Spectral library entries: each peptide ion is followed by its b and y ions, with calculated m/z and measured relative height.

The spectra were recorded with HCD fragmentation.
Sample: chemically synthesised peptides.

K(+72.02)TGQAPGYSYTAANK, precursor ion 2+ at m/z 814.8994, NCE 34
147.113 7 y1
261.156 9 y2
302.171 26 b2
332.193 5 y3
359.193 7 b3
403.230 9 y4
487.251 14 b4
504.278 12 y5
536.259 7 y10(2+)
558.288 18 b5
667.341 5 y6
754.373 11 y7
875.426 3 b8
917.436 3 y8
974.458 8 y9
1071.510 100 y10
1142.548 26 y11
1327.628 18 y13
1428.675 3 y14

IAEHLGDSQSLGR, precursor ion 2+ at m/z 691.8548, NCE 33
175.119 12 y1
185.128 11 b2
232.140 4 y2
314.171 2 b3
345.224 2 y3
432.257 4 y4
451.230 28 b4
535.273 51 y10(2+)
560.315 3 y5
564.314 13 b5
599.794 8 y11(2+)
635.313 11 y12(2+)
647.347 32 y6
736.362 3 b7
762.374 8 y7
819.396 100 y8
823.394 3 b8
932.480 64 y9
1038.485 2 b10
1069.538 18 y10
1198.581 8 y11
1269.618 3 y12

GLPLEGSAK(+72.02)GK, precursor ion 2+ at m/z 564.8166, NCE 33
147.113 20 y1
171.113 6 b2
204.134 16 y2
268.166 12 b3
381.250 1 b4
404.250 10 y3
431.237 3 y8(2+)
475.287 7 y4
479.764 100 y9(2+)
510.292 1 b5
562.320 6 y5
619.341 49 y6
748.384 100 y7
861.468 48 y8
958.520 27 y9

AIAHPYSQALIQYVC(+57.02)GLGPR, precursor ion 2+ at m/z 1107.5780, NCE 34
175.119 48 y1
185.128 22 b2
256.166 11 b3
272.172 19 y2
393.224 42 b4
499.299 9 y5
921.461 13 y8
939.468 10 b9
1049.520 36 y9
1162.604 26 y10
1275.688 20 y11
1346.725 18 y12
1561.816 28 y14
1724.879 10 y15
1821.932 100 y16

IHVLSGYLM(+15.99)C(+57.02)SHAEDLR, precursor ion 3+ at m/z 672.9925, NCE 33
175.119 22 y1
251.150 94 b2
288.203 100 y2
350.219 43 b3
370.688 3 y6(2+)
403.230 3 y3
532.273 7 y4
603.310 19 y5
740.369 10 y6
770.420 6 b7
827.401 20 y7

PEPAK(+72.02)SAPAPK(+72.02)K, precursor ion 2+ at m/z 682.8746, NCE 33
147.113 10 y1
227.103 48 b2
324.155 4 b3
347.229 9 y2
395.193 9 b4
425.719 1 b8(2+)
444.282 94 y3
485.782 4 y8(2+)
515.319 7 y4
521.301 1 y9(2+)
569.827 100 y10(2+)
595.309 8 b5
612.372 67 y5
634.348 1 y11(2+)
682.341 3 b6
683.409 19 y6
753.378 7 b7
770.441 49 y7
850.430 1 b8
921.468 6 b9
970.557 28 y8
1018.520 1 b10
1041.594 19 y9
1138.647 80 y10
1218.636 1 b11
1267.689 4 y11

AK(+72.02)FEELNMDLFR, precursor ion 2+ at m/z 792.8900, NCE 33
175.119 18 y1
272.160 53 b2
322.187 6 y2
419.229 13 b3
435.271 22 y3
519.258 1 y8(2+)
548.271 3 b4
550.298 9 y4
677.314 2 b5
681.339 9 y5
757.371 1 y11(2+)
795.382 24 y6
908.466 31 y7
1037.508 32 y8
1150.509 1 b9
1166.551 42 y9
1313.620 100 y10

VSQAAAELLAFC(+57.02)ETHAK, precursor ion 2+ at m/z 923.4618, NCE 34
147.113 55 y1
187.108 41 b2
315.166 53 b3
355.209 47 y3
456.257 59 y4
745.330 41 y6
892.398 56 y7
963.435 100 y8
1076.519 66 y9
1189.603 64 y10
1389.683 48 y12

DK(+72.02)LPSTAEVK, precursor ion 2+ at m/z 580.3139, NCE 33
147.113 8 y1
246.181 5 y2
316.150 74 b2
366.200 6 y7(2+)
375.224 4 y3
422.742 1 y8(2+)
429.234 16 b3
446.261 3 y4
522.800 3 y9(2+)
547.309 5 y5
634.341 5 y6
731.393 100 y7
844.477 28 y8

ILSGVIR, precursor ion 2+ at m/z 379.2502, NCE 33
175.119 26 y1
227.175 6 b2
288.203 7 y2
387.271 2 y3
444.293 9 y4
531.325 100 y5
644.409 33 y6

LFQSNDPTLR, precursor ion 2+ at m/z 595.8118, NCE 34
175.119 17 y1
261.160 11 b2
288.203 4 y2
389.218 3 b3
389.251 4 y3
465.736 1 y8(2+)
476.250 1 b4
486.303 100 y4
539.270 1 y9(2+)
601.330 7 y5
715.373 13 y6
802.405 60 y7
930.464 48 y8
1077.532 8 y9

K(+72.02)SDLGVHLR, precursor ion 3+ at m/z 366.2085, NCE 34
175.119 51 y1
213.135 40 y3(2+)
262.669 4 y4(2+)
288.155 5 b2
288.203 42 y2
291.180 14 y5(2+)
347.722 13 y6(2+)
403.182 12 b3
405.235 3 y7(2+)
425.262 64 y3
448.751 2 y8(2+)
524.330 23 y4
573.288 3 b5
581.352 100 y5
694.436 23 y6
809.463 5 y7

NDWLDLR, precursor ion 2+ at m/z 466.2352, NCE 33
175.119 16 y1
230.077 16 b2
288.203 100 y2
403.230 25 y3
416.156 7 b3
516.314 35 y4
702.393 33 y5
817.420 8 y6